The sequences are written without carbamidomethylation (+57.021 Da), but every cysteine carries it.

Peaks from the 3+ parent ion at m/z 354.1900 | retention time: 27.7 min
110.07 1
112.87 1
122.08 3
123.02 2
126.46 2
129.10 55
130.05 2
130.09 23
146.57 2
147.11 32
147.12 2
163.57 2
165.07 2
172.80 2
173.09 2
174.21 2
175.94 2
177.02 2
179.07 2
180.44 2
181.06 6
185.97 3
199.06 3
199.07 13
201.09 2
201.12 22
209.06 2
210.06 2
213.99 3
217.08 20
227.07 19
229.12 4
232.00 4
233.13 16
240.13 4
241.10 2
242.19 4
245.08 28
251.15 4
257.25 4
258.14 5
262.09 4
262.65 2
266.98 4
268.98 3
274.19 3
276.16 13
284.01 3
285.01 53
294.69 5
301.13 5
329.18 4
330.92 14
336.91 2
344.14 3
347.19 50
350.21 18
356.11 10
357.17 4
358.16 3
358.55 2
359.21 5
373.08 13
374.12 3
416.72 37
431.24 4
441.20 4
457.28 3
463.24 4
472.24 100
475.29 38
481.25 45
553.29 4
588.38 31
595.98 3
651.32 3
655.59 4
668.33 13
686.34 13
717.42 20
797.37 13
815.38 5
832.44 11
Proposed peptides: {"VEDELKAEK": "99%"}
Mods: none
Monoisotopic mass: 1059.5448 Da
Explained intensity: 69%
From protein: Leucine-rich repeat flightless-interacting protein 2 (LRRFIP2, Q9Y608)
Protein's organism: Homo sapiens
Peak labels: 129.10 is y1-H2O, 130.09 is y1-NH3, 147.11 is y1, 173.09 is internal-AE-CO, 201.09 is internal-AE, 201.12 is a2, 217.08 is internal-ED-CO, 227.07 is internal-ED-H2O, 229.12 is b2, 242.19 is internal-LK, 245.08 is internal-ED, 258.14 is y2-H2O, 276.16 is y2, 294.69 is y5++, 329.18 is y3-H2O, 344.14 is b3, 347.19 is y3, 350.21 is y6-H2O++, 356.11 is internal-EDE-H2O, 358.16 is internal-DEL, 359.21 is y6++, 374.12 is internal-EDE, 416.72 is y7++, 457.28 is y4-H2O, 472.24 is y8-H2O++, 475.29 is y4, 481.25 is y8++, 588.38 is y5, 717.42 is y6, 832.44 is y7

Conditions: Species: Homo sapiens. Cleavage enzyme: trypsin. Spectra were acquired by HCD fragmentation.